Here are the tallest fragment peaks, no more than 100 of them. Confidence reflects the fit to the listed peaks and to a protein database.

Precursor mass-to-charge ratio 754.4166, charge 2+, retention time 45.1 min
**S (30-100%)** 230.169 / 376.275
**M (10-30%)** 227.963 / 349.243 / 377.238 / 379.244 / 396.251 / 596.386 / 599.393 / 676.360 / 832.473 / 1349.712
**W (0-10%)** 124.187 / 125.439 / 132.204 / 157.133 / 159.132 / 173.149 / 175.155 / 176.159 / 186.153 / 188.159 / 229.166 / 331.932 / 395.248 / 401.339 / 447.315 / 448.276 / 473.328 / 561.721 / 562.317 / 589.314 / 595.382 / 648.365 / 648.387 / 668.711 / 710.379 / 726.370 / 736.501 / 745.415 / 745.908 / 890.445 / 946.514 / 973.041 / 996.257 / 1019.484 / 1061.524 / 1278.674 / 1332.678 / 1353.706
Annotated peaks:
y1: 376.275
y2: 447.315
y4: 648.387
y6: 832.473
y7: 946.514
b1: 377.238
b2: 448.276
b3: 562.317
b4: 676.360
b8: 1061.524
a1: 349.243
a4: 648.365
prec-H2O++: 745.415
prec-NH3++: 745.908
cleaved tag: 230.169
Possible peptides:
1. (+229.16)-FANNPSNSAK(+229.16), probability 99%
Mods: a TMT 6/10/11-plex tag on the N-terminus and a TMT 6/10/11-plex tag on K10; Precursor mass error: -0.7 ppm; Explained intensity: 51%; Cleavages seen: 7 of 9; Precursor neutral mass: 1506.819 Da

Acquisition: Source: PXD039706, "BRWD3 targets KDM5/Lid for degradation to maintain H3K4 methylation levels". Species of origin: Drosophila melanogaster. Conditions of this sample: material: embryos; time: 18-24 h after egg laying; extract: anti-HA immunoprecipitation; mixed conditions: BRWD3-HA IP and Oregon-R control IP, 3 replicates each. The protease used was trypsin. Acquisition details: instrument Orbitrap Fusion, fragmentation HCD.